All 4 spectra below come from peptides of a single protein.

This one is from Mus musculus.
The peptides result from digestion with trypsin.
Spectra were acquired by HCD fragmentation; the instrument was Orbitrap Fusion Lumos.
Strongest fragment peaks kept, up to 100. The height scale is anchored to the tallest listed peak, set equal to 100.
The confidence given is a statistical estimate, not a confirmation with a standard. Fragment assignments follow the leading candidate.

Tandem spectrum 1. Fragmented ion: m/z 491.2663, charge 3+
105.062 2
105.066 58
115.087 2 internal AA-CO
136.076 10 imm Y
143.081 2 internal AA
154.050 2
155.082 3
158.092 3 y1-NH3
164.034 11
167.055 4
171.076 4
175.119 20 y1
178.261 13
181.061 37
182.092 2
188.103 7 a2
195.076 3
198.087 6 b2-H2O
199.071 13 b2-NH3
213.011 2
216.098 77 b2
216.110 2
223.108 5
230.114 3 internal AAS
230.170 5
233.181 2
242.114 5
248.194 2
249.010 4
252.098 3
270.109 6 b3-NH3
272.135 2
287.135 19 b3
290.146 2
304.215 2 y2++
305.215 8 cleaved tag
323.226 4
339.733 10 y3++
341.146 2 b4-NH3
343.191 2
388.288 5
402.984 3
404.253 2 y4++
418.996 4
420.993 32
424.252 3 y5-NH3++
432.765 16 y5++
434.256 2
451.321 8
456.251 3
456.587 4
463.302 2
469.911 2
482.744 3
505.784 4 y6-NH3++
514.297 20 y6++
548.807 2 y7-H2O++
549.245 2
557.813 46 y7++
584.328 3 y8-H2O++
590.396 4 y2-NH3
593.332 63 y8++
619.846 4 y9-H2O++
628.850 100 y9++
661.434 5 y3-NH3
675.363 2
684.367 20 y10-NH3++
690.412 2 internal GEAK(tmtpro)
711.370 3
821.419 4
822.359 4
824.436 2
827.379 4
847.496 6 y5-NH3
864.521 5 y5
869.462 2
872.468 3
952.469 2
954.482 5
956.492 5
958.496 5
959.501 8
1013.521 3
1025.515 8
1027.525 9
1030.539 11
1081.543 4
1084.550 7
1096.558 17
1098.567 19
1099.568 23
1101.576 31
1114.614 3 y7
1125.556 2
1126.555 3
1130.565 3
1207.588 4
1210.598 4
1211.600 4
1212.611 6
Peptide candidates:
1) SQAASYGEAK(tmtpro)R: confident

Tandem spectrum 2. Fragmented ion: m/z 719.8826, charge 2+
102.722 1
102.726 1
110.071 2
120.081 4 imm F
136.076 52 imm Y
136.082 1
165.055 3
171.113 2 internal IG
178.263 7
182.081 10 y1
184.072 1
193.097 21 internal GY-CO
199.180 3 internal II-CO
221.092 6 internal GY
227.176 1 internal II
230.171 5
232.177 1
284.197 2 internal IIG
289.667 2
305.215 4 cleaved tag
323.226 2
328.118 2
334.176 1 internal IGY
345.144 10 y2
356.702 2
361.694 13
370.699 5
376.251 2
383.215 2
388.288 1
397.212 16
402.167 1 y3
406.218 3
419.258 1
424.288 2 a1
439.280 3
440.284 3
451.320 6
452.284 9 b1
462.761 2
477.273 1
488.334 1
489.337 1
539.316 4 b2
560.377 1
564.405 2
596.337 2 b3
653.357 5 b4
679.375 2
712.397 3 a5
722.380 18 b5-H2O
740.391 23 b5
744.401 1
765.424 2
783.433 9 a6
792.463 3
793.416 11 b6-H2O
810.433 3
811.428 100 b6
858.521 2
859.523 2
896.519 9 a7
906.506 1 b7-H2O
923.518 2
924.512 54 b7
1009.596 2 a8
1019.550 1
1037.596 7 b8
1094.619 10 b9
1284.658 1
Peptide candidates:
1) (tmtpro)-FSGGSAIIGYY: confident

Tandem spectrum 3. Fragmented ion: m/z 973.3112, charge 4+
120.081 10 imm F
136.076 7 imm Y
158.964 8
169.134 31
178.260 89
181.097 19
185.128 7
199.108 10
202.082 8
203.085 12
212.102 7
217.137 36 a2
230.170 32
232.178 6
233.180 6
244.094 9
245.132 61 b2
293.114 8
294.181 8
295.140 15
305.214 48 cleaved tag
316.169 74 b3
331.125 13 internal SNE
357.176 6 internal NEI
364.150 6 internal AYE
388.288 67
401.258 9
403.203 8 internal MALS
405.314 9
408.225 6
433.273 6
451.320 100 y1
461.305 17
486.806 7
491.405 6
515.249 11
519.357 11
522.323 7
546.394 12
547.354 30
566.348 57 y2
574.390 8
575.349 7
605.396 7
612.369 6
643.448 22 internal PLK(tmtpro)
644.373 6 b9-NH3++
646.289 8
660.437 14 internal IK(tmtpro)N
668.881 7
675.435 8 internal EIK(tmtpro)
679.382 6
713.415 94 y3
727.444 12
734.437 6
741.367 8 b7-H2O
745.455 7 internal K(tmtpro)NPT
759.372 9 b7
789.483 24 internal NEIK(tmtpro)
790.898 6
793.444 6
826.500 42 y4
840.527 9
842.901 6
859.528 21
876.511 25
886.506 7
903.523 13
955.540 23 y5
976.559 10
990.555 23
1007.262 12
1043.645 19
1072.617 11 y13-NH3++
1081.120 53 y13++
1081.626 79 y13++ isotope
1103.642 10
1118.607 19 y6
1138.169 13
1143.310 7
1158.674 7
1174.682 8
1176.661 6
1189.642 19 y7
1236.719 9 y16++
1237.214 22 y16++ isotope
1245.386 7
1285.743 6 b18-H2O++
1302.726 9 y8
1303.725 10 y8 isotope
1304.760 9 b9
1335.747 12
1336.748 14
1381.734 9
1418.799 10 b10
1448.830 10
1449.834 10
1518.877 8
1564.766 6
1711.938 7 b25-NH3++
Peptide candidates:
1) LMALSNEIK(tmtpro)NPTIPLK(tmtpro)SELAYEIFDK(tmtpro): confident

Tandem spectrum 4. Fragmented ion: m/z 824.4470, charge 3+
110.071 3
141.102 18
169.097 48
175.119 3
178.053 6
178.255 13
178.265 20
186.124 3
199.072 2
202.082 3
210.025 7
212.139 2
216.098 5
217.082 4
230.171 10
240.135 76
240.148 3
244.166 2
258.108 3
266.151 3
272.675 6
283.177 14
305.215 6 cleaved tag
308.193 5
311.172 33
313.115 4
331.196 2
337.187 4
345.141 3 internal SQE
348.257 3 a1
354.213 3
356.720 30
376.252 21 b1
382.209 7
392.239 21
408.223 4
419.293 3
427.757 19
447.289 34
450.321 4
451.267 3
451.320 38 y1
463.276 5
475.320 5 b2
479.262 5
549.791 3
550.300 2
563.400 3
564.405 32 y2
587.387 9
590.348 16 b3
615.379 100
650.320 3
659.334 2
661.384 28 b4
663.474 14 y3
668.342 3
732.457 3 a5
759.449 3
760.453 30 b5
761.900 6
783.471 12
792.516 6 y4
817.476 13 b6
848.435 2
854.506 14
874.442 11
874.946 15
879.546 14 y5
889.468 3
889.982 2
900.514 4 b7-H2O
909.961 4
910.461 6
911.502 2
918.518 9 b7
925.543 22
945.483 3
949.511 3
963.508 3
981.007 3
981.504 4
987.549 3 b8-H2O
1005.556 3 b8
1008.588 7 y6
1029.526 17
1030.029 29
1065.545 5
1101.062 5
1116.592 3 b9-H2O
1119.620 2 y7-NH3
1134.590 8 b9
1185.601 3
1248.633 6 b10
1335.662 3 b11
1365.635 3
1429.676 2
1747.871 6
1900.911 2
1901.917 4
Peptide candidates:
1) (tmtpro)-AVN(deam)AVGTSENSQESEVIK(tmtpro): confident

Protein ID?
Myomesin 2 (Myom2, Q14BI5).

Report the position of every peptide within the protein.
SQAASYGEAKR (91-101), AVNAVGTSENSQESEVIK (686-703), FSGGSAIIGYY (736-746), LMALSNEIKNPTIPLKSELAYEIFDK (1004-1029).

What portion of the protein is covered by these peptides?
5%, that is 66 of 1463 residues.